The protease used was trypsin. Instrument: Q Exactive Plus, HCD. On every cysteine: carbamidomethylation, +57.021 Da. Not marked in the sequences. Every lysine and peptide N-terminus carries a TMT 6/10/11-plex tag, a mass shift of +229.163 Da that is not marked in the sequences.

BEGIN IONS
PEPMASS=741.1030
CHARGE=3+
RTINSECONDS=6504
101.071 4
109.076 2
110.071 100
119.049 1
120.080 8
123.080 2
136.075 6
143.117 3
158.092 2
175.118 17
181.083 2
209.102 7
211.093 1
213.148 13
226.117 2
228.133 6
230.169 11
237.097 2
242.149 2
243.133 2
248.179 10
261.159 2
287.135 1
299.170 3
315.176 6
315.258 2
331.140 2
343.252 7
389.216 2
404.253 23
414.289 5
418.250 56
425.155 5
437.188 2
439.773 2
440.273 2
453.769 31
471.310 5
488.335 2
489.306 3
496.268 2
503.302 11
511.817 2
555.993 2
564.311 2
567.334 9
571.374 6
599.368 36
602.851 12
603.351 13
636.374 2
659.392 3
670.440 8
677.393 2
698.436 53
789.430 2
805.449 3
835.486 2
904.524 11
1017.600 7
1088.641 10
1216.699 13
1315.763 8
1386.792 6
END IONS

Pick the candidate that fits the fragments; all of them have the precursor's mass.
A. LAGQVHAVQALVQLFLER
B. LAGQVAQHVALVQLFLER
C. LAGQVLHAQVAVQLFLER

The answer is A. b and y ions matched to peaks: 22 for A, 15 for B and 11 for C.

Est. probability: 0.99
Peak assignments:
110.071 → immonium H
418.250 → b6^2
698.436 → b5
599.368 → b4
453.769 → b7^2
175.118 → y1
603.351 → b10^2 iso1
1216.699 → y10
602.851 → b10^2
503.302 → b8^2
230.169 → cleaved tag
904.524 → y7
1088.641 → y9
567.334 → b9^2
1315.763 → y11
120.080 → immonium F
670.440 → a5
1017.600 → y8
343.252 → b1
209.102 → int HA
571.374 → a4
228.133 → int QV
1386.792 → y12
471.310 → b3
414.289 → b2
101.071 → immonium Q
299.170 → int AVQ
659.392 → b11^2
805.449 → y6
677.393 → y5
242.149 → int QL
835.486 → b6
158.092 → y1-NH3
315.258 → a1
261.159 → int LF
389.216 → int QLF
243.133 → int LE
564.311 → y4
287.135 → y2-NH3